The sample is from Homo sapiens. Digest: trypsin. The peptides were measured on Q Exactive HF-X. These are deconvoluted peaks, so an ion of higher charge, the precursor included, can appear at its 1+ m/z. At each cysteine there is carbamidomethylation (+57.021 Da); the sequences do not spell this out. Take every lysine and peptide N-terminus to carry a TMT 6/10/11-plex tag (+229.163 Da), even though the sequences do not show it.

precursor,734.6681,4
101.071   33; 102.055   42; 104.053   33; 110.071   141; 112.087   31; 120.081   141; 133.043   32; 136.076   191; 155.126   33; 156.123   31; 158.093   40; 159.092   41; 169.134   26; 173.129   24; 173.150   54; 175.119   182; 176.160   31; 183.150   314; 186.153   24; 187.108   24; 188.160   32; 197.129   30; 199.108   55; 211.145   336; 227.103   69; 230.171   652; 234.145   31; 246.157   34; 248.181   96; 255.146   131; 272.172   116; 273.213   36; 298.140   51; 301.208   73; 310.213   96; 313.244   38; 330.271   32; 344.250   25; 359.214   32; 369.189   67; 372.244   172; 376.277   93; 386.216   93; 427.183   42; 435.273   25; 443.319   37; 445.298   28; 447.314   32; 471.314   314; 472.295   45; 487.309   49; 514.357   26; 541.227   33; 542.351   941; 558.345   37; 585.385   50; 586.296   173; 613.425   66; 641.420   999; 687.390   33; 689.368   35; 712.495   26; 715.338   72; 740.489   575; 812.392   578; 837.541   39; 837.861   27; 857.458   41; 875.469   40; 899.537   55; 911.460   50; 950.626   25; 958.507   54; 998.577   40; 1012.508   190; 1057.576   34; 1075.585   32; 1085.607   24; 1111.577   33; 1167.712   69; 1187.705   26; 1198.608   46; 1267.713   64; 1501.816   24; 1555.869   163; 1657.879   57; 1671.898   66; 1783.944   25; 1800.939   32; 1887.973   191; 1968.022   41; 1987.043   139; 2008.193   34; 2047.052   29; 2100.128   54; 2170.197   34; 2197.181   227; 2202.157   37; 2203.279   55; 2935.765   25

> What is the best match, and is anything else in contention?
AAVAVVPLVSEDKSVTVPEAENPR 0.99

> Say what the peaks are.
102.055  E immonium
112.087  R-NH3 immonium
158.093  y1-NH3+
169.134  int VP-CO
175.119  y1+
183.150  int PL-CO
187.108  int VS
197.129  int VP
199.108  int PE-CO
211.145  int PL
227.103  int PE
230.171  intact tag
255.146  y2-NH3+
272.172  y2+
273.213  a1+
298.140  int PEA
301.208  b1+
310.213  int VPL
344.250  a2+
369.189  y3-NH3+
372.244  b2+
386.216  y3+
427.183  int PEAE
443.319  a3+
445.298  int KS
471.314  b3+
514.357  a4+
541.227  int PEAEN
542.351  b4+
586.296  y5+
613.425  a5+
641.420  b5+
689.368  int SEDK
712.495  a6+
715.338  y6+
740.489  b6+
812.392  y7+
837.541  b7+
911.460  y8+
950.626  b8+
1012.508  y9+
1111.577  y10+
1198.608  y11+
1555.869  y12+
1968.022  y16-H2O+
2008.193  b16-NH3+

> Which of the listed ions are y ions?
y1, y2, y3, y5, y6, y7, y8, y9, y10, y11 and y12.

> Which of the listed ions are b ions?
b1, b2, b3, b4, b5, b6, b7 and b8.